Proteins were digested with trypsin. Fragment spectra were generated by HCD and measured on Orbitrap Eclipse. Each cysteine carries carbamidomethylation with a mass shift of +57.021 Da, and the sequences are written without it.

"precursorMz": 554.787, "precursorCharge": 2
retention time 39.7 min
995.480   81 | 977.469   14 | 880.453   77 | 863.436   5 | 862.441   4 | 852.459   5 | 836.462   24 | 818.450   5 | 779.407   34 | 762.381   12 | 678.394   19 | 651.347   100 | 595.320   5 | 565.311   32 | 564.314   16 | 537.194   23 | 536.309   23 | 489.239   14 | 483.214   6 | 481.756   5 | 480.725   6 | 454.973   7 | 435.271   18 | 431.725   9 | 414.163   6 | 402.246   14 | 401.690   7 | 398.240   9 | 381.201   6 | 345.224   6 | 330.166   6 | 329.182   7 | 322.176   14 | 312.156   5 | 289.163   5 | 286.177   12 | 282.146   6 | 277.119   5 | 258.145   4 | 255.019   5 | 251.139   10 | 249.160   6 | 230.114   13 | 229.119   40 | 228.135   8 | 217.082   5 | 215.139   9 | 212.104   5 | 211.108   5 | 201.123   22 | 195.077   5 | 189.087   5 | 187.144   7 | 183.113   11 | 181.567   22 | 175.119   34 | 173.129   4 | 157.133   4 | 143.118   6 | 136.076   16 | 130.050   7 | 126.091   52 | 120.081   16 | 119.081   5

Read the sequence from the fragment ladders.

The precursor ion at m/z 554.787 carries charge 2+, so its neutral mass is 1107.559 Da.

Beginning at water plus a proton (19.018), read the y ions from the C-terminus:
y1 175.119: +156.101 = R
y3 435.271: +260.152 = a gap that could be F + L/I
y4 564.314: +129.043 = E
y5 651.347: +87.033 = S
y6 779.407: +128.060 = Q
y7 880.453: +101.046 = T
y8 995.480: +115.027 = D
Subtract the last y ion from the whole peptide (MH+): 113.09 = L/I

b series, reading in from the N-terminus, initial value a proton (1.007):
b2 229.119: +228.112 = a gap that could be D + L/I, or E + V, or M + P
b3 330.166: +101.047 = T

These steps get as far as LDTQSE{260.152}R, leaving the gaps open. Read L as L or I.

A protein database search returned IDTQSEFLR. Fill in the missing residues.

260.152 Da is FL, whose residues add up to 260.152.
Peptide mass: 1107.556 Da (calculated).

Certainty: 99%
Peak assignments: 175.119: y1, 435.271: y3, 564.314: y4, 651.347: y5, 779.407: y6, 880.453: y7, 995.480: y8, 229.119: b2, 330.166: b3, 762.381: y6-NH3, 381.201: y6-H2O 2+, 862.441: y7-H2O, 431.725: y7-H2O 2+, 977.469: y8-H2O, 489.239: y8-H2O 2+, 211.108: b2-H2O, 312.156: b3-H2O, 201.123: a2, 189.087: internal-DT-CO, 212.104: internal-TQ-H2O, 217.082: internal-DT, 230.114: internal-TQ, 277.119: internal-EF, 120.081: imm F